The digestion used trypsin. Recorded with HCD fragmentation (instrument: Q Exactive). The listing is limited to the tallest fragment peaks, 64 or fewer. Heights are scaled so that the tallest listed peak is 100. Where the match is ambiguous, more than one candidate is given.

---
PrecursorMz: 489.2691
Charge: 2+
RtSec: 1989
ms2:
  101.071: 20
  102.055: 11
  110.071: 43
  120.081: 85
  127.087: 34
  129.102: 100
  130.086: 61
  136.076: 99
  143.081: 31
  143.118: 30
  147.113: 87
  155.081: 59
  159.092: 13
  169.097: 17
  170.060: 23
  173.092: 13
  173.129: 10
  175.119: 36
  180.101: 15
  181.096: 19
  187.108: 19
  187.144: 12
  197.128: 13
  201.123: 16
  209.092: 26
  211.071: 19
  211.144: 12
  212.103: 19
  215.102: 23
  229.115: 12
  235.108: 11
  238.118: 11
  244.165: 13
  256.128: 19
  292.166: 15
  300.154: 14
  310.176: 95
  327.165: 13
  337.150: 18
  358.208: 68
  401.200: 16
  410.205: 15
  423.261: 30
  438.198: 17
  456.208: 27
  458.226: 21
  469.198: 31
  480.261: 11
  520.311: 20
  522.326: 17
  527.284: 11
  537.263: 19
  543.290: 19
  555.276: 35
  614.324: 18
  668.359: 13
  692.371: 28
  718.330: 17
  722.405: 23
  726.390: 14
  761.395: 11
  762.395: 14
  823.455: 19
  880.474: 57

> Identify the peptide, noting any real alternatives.
* PGTAEVIYK (secure)

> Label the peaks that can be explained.
102.055 (imm. E) | 127.087 (a2) | 129.102 (y1-H2O) | 130.086 (y1-NH3) | 136.076 (imm. Y) | 147.113 (y1) | 155.081 (b2) | 173.092 (int. TA) | 201.123 (int. EV-CO) | 229.115 (int. EV) | 238.118 (b3-H2O) | 256.128 (b3) | 292.166 (y2-H2O) | 300.154 (int. AEV) | 310.176 (y2) | 327.165 (b4) | 401.200 (int. TAEV) | 423.261 (y3) | 438.198 (b5-H2O) | 456.208 (b5) | 480.261 (prec-H2O^2) | 522.326 (y4) | 527.284 (a6) | 537.263 (b6-H2O) | 555.276 (b6) | 668.359 (b7) | 722.405 (y6) | 823.455 (y7) | 880.474 (y8)

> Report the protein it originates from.
LD25519p (CG18259, A9UN96), residues 400 to 408; number of other genes with the same peptide: 2.

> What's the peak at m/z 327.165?
The identity of the m/z 327.165 peak is b4: the first 4 residues (PGTA), charge 1+.